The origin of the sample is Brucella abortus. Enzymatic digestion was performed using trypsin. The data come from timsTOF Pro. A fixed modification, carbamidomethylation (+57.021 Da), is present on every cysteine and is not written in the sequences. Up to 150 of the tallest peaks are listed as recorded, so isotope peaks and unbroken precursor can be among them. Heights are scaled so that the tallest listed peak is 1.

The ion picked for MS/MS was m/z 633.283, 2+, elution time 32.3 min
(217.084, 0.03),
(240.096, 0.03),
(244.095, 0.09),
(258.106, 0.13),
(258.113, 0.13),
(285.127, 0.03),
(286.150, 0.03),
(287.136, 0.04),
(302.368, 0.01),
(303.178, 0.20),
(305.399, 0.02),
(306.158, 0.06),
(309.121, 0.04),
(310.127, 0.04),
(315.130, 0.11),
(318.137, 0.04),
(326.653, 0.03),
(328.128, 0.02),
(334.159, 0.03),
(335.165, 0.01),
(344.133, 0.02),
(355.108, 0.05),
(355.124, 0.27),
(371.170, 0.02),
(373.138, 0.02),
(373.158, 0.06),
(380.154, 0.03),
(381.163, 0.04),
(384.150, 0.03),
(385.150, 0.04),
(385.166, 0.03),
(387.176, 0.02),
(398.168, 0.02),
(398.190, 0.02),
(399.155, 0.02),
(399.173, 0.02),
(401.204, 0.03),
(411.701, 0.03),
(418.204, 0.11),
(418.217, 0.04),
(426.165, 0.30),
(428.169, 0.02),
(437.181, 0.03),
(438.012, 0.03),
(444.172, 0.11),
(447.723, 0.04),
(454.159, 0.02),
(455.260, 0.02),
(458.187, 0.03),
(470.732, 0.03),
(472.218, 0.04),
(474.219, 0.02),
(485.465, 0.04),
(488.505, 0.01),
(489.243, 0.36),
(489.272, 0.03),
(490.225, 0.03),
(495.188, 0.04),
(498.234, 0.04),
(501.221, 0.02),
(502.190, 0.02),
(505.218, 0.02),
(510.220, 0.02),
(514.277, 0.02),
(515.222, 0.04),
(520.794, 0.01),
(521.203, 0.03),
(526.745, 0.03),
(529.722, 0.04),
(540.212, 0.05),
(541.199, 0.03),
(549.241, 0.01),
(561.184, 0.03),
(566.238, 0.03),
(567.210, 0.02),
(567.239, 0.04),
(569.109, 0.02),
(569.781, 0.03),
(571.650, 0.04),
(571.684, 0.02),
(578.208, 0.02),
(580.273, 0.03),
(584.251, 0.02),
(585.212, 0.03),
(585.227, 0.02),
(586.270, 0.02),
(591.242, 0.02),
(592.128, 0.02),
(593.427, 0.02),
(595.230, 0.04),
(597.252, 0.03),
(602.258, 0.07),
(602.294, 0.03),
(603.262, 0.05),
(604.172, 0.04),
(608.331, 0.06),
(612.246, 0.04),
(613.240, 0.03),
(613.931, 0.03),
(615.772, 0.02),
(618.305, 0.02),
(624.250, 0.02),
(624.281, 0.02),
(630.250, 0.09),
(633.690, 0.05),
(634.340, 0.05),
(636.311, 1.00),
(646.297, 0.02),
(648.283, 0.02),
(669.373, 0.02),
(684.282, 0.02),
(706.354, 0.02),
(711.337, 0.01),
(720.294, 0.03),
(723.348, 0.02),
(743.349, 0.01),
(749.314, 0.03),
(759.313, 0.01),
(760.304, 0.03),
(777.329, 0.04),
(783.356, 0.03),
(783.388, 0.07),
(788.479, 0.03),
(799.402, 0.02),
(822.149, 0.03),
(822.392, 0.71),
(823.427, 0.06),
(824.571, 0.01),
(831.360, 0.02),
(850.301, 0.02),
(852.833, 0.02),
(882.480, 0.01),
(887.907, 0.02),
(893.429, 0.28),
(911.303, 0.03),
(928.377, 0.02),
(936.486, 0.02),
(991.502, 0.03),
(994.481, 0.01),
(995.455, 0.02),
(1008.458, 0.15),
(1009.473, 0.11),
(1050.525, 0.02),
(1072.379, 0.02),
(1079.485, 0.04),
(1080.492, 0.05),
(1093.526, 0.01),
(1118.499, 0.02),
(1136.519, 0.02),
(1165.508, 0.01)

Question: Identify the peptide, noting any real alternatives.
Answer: EGADAWFADGAR
Match confidence: 0.99

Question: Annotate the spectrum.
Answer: y3 +GAR at 303.178; y4 +D at 418.204; y5 +A at 489.243; y6 +F at 636.311; y7 +W at 822.392; y7 2+ at 411.701; y8 +A at 893.429; y9 +D at 1008.458; y10 +A at 1079.485; y11 +G at 1136.519; b3 +EGA at 258.106; b4 +D at 373.138; b5 +A at 444.172; b6 +W at 630.250; b7 +F at 777.329; y3-NH3 at 286.150; y5-NH3 at 472.218; y6-H2O at 618.305; y11-H2O at 1118.499; b3-H2O at 240.096; b4-H2O at 355.124; b5-H2O at 426.165; b6-H2O at 612.246; b7-H2O at 759.313; a6 at 602.258; parent-H2O 2+ at 624.281; internal GAD at 244.095; internal GADA at 315.130; a6 iso1 at 603.262